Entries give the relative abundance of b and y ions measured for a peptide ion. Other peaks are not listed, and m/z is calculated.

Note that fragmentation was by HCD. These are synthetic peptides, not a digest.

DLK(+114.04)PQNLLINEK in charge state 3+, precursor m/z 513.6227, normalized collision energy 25
Ion at 147.1128, int. 7 "y1"
Ion at 229.1183, int. 22 "b2"
Ion at 276.1554, int. 4 "y2"
Ion at 308.6869, int. 5 "y5²⁺"
Ion at 348.6874, int. 2 "b5²⁺"
Ion at 365.2289, int. 6 "y6²⁺"
Ion at 390.1983, int. 15 "y3"
Ion at 405.7089, int. 7 "b6²⁺"
Ion at 462.2509, int. 15 "b7²⁺"
Ion at 471.2562, int. 51 "b3"
Ion at 503.2824, int. 63 "y4"
Ion at 518.7929, int. 3 "b8²⁺"
Ion at 534.8060, int. 62 "y9²⁺"
Ion at 616.3665, int. 100 "y5"
Ion at 655.8750, int. 50 "y10²⁺"
Ion at 696.3675, int. 13 "b5"
Ion at 729.4505, int. 20 "y6"
Ion at 810.4105, int. 22 "b6"
Ion at 843.4935, int. 20 "y7"
Ion at 923.4945, int. 13 "b7"

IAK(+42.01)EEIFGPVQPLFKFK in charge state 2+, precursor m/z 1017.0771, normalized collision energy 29
Ion at 147.1128, int. 6 "y1"
Ion at 294.1812, int. 11 "y2"
Ion at 355.2340, int. 56 "b3"
Ion at 422.2762, int. 19 "y3"
Ion at 484.2766, int. 23 "b4"
Ion at 613.3192, int. 47 "b5"
Ion at 726.4033, int. 21 "b6"
Ion at 779.4814, int. 48 "y6"
Ion at 873.4716, int. 12 "b7"
Ion at 925.0165, int. 35 "y15²⁺"
Ion at 960.5351, int. 12 "y16²⁺"
Ion at 1103.6611, int. 43 "y9"
Ion at 1160.6826, int. 98 "y10"
Ion at 1307.7511, int. 100 "y11"
Ion at 1420.8351, int. 23 "y12"
Ion at 1549.8777, int. 22 "y13"
Ion at 1678.9203, int. 10 "y14"

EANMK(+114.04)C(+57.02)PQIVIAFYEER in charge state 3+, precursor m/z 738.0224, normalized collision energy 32
Ion at 175.1190, int. 14 "y1"
Ion at 201.0870, int. 7 "b2"
Ion at 304.1616, int. 14 "y2"
Ion at 315.1299, int. 15 "b3"
Ion at 372.1716, int. 2 "y5²⁺"
Ion at 433.2041, int. 8 "y3"
Ion at 446.1704, int. 4 "b4"
Ion at 473.1995, int. 2 "b7²⁺"
Ion at 537.2288, int. 8 "b8²⁺"
Ion at 593.7708, int. 6 "b9²⁺"
Ion at 596.2675, int. 22 "y4"
Ion at 688.3083, int. 6 "b5"
Ion at 743.3359, int. 58 "y5"
Ion at 814.3730, int. 92 "y6"
Ion at 848.3389, int. 11 "b6"
Ion at 927.4570, int. 100 "y7"
Ion at 945.3917, int. 3 "b7"
Ion at 1026.5255, int. 73 "y8"
Ion at 1073.4503, int. 12 "b8"
Ion at 1139.6095, int. 23 "y9"
Ion at 1186.5343, int. 5 "b9"
Ion at 1285.6028, int. 4 "b10"
Ion at 1364.7208, int. 10 "y11"

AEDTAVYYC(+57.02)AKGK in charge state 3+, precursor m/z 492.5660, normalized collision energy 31
Ion at 147.1128, int. 7 "y1"
Ion at 201.0870, int. 43 "b2"
Ion at 204.1343, int. 14 "y2"
Ion at 316.1139, int. 10 "b3"
Ion at 332.2292, int. 12 "y3"
Ion at 363.6838, int. 7 "y6²⁺"
Ion at 403.2664, int. 17 "y4"
Ion at 417.1616, int. 8 "b4"
Ion at 445.2155, int. 20 "y7²⁺"
Ion at 488.1987, int. 2 "b5"
Ion at 494.7497, int. 16 "y8²⁺"
Ion at 530.2682, int. 12 "y9²⁺"
Ion at 563.2970, int. 40 "y5"
Ion at 580.7921, int. 11 "y10²⁺"
Ion at 587.2672, int. 3 "b6"
Ion at 638.3055, int. 10 "y11²⁺"
Ion at 702.8268, int. 2 "y12²⁺"
Ion at 726.3604, int. 61 "y6"
Ion at 889.4236, int. 100 "y7"
Ion at 988.4921, int. 31 "y8"
Ion at 1059.5292, int. 13 "y9"
Ion at 1160.5769, int. 2 "y10"

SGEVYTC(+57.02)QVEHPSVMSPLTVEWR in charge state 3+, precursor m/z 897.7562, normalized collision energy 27
Ion at 145.0608, int. 16 "b2"
Ion at 175.1190, int. 4 "y1"
Ion at 274.1034, int. 84 "b3"
Ion at 361.1983, int. 7 "y2"
Ion at 373.1718, int. 35 "b4"
Ion at 450.7505, int. 6 "y7²⁺"
Ion at 490.2408, int. 4 "y3"
Ion at 536.2351, int. 10 "b5"
Ion at 637.2828, int. 4 "b6"
Ion at 690.3569, int. 7 "y5"
Ion at 701.3634, int. 6 "y12²⁺"
Ion at 769.8928, int. 12 "y13²⁺"
Ion at 834.4141, int. 6 "y14²⁺"
Ion at 883.9484, int. 13 "y15²⁺"
Ion at 900.4938, int. 19 "y7"
Ion at 947.9777, int. 9 "y16²⁺"
Ion at 987.5258, int. 16 "y8"
Ion at 1027.9929, int. 41 "y17²⁺"
Ion at 1078.5168, int. 83 "y18²⁺"
Ion at 1118.5663, int. 14 "y9"
Ion at 1160.0485, int. 100 "y19²⁺"
Ion at 1209.5826, int. 23 "y20²⁺"
Ion at 1304.6667, int. 4 "y11"
Ion at 1401.7195, int. 32 "y12"
Ion at 1538.7784, int. 6 "y13"

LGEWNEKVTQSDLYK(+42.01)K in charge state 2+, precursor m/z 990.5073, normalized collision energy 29
Ion at 147.1128, int. 18 "y1"
Ion at 171.1128, int. 5 "b2"
Ion at 300.1554, int. 25 "b3"
Ion at 317.2183, int. 100 "y2"
Ion at 480.2816, int. 37 "y3"
Ion at 486.2347, int. 6 "b4"
Ion at 593.3657, int. 28 "y4"
Ion at 694.3281, int. 20 "b12²⁺"
Ion at 729.3203, int. 19 "b6"
Ion at 747.8936, int. 8 "y12²⁺"
Ion at 795.4247, int. 27 "y6"
Ion at 840.9332, int. 27 "y13²⁺"
Ion at 857.4152, int. 10 "b7"
Ion at 905.4545, int. 6 "y14²⁺"
Ion at 923.4833, int. 10 "y7"
Ion at 933.9653, int. 8 "y15²⁺"
Ion at 956.4836, int. 42 "b8"
Ion at 1024.5310, int. 84 "y8"
Ion at 1057.5312, int. 20 "b9"
Ion at 1123.5994, int. 54 "y9"
Ion at 1251.6943, int. 37 "y10"
Ion at 1380.7369, int. 6 "y11"
Ion at 1387.6488, int. 18 "b12"
Ion at 1494.7799, int. 19 "y12"
Ion at 1663.7963, int. 7 "b14"

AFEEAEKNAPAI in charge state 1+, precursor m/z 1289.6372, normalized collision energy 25
Ion at 219.1128, int. 2 "b2"
Ion at 300.1918, int. 2 "y3"
Ion at 348.1554, int. 2 "b3"
Ion at 477.1980, int. 5 "b4"
Ion at 548.2351, int. 10 "b5"
Ion at 613.3668, int. 13 "y6"
Ion at 677.2777, int. 21 "b6"
Ion at 742.4094, int. 5 "y7"
Ion at 805.3727, int. 10 "b7"
Ion at 813.4465, int. 4 "y8"
Ion at 919.4156, int. 31 "b8"
Ion at 942.4891, int. 2 "y9"
Ion at 990.4527, int. 100 "b9"
Ion at 1071.5317, int. 2 "y10"
Ion at 1087.5055, int. 4 "b10"
Ion at 1158.5426, int. 9 "b11"

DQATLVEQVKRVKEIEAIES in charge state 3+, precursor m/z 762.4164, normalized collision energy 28
Ion at 106.0499, int. 16 "y1"
Ion at 235.0925, int. 20 "y2"
Ion at 244.0928, int. 100 "b2"
Ion at 315.1299, int. 31 "b3"
Ion at 348.1765, int. 3 "y3"
Ion at 416.1776, int. 11 "b4"
Ion at 529.2617, int. 3 "b5"
Ion at 548.2562, int. 2 "y5"
Ion at 628.3301, int. 5 "b6"
Ion at 684.3857, int. 8 "b12²⁺"
Ion at 748.4332, int. 3 "b13²⁺"
Ion at 764.9383, int. 2 "y13²⁺"
Ion at 829.4596, int. 10 "y14²⁺"
Ion at 878.9938, int. 15 "y15²⁺"
Ion at 934.0178, int. 31 "b16²⁺"
Ion at 935.5358, int. 18 "y16²⁺"
Ion at 969.5364, int. 74 "b17²⁺"
Ion at 986.0597, int. 36 "y17²⁺"
Ion at 1017.5463, int. 11 "y9"
Ion at 1021.5782, int. 56 "y18²⁺"
Ion at 1026.0784, int. 77 "b18²⁺"
Ion at 1090.5997, int. 20 "b19²⁺"